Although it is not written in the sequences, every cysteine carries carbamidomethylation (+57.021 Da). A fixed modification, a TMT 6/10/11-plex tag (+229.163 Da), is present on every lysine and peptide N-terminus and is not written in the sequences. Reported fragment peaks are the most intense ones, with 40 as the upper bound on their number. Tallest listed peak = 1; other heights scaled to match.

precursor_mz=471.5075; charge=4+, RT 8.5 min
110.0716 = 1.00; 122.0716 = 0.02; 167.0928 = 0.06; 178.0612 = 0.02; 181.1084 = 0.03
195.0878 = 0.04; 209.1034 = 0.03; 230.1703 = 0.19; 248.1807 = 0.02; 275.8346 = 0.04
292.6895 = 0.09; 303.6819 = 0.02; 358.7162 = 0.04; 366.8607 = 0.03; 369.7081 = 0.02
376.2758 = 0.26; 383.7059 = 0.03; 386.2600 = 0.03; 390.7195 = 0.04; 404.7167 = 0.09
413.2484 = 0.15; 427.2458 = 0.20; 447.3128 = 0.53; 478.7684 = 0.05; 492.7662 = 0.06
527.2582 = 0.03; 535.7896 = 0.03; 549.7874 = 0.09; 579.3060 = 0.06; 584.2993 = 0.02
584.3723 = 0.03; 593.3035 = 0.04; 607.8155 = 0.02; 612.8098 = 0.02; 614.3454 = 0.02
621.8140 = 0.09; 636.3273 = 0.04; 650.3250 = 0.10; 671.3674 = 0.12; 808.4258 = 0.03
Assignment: STR[Dimethyl]GGHMNSGGHAK, 80%
Marked peaks:
110.07	Imm-H
167.09	internal GH-28
181.11	internal HA-28
195.09	internal GH
209.10	internal HA
230.17	tag ion
292.69	y3^2
358.72	b5^2
366.86	b8^3
376.28	y1
427.25	b6^2
447.31	y2
492.77	b7^2
549.79	b8^2
584.30	y9^2
584.37	y3
593.30	b9^2
612.81	y10^2
621.81	b10^2
650.33	b11^2

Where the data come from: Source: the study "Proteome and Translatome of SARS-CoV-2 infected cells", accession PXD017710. The sample under study is from Homo sapiens. Sample conditions: run type: fraction series; material: cells; fraction: 8. Protease: trypsin. The measurements used Q Exactive HF as the mass spectrometer and HCD for fragmentation.